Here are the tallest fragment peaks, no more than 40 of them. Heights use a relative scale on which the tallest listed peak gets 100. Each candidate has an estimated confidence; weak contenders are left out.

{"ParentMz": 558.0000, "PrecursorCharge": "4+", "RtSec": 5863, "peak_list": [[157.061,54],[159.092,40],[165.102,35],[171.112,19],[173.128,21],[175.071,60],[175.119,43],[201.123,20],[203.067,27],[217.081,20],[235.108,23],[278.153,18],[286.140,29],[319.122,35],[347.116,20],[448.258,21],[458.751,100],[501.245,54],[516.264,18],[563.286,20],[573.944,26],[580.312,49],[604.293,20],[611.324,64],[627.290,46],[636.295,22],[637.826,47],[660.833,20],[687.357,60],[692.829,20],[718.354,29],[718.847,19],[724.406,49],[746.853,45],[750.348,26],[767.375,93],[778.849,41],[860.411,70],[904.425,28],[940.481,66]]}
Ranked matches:
  SDFC[+57.0215]WC[+57.0215]VDKDGRELQGTR (0.99)
Mods: carbamidomethylation on C4 and carbamidomethylation on C6; Molecular formula: C92H141N29O32S2; Theoretical neutral mass: 2227.9739 Da; Precursor mass error: -1.3 ppm; Explained intensity: 48%; Bond coverage: 10 of 17; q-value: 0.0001
Peak labels: immonium W 159.092, a2 175.071, y1 175.119, b2 203.067, internal-C[+57.0215]W-CO 319.122, internal-C[+57.0215]W 347.116, y8 2+ 458.751, y9 2+ 516.264, y14 3+ 573.944, y10 2+ 580.312, y15 3+ 627.290, y11 2+ 637.826, y12 2+ 687.357, y13 2+ 767.375, y14 2+ 860.411

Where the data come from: The biological material was derived from Mus musculus. The sample: strain: conditionally immortalized mouse podocyte line; material: differentiated podocytes (cultured cells); treatment: dasatinib; dose: 2 µM; time: 1 h treatment; extract: phosphotyrosine immunoprecipitation, in-gel trypsin digest. The proteins underwent trypsin digestion. The instrument in this experiment was Q Exactive.